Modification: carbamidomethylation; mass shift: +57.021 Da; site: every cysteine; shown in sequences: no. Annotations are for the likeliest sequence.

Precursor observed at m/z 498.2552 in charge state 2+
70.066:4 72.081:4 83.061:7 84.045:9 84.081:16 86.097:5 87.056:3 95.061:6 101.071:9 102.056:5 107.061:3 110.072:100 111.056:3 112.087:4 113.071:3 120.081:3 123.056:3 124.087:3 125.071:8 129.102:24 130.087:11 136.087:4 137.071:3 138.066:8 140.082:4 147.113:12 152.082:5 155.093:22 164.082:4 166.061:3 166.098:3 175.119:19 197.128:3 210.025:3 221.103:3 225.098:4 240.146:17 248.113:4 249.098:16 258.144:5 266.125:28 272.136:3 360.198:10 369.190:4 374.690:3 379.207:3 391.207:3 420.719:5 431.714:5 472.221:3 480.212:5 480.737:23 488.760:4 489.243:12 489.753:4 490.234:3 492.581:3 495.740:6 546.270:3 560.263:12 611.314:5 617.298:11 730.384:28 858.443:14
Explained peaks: 110.072 (imm. H); 266.125 (b2); 730.384 (y6); 175.119 (y1); 249.098 (b2-17); 858.443 (y7); 489.243 (y4); 617.298 (y5); 360.198 (y3); 84.045 (imm. E-18); 101.071 (imm. Q); 86.097 (imm. L/I); 420.719 (y7-18^2+); 102.056 (imm. E); 248.113 (b2-18); 112.087 (imm. R-17); 472.221 (y4-17); 379.207 (b3); 87.056 (imm. N); 490.234 (b4-17); 272.136 (y2-17)
Candidate: HQLQEANR
Estimated confidence: 0.99
Modifications: none | Molecular formula: C40H66N16O14 | Calculated monoisotopic mass: 994.4944 Da | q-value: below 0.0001 | Precursor neutral mass: 994.496 Da | Residues whose order the peaks leave open: A6-N7

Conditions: The sample was sourced from Mus musculus. Experimental condition: strain: C57BL/6; material: jejunum enterocytes. The proteins underwent trypsin digestion. These are HCD spectra.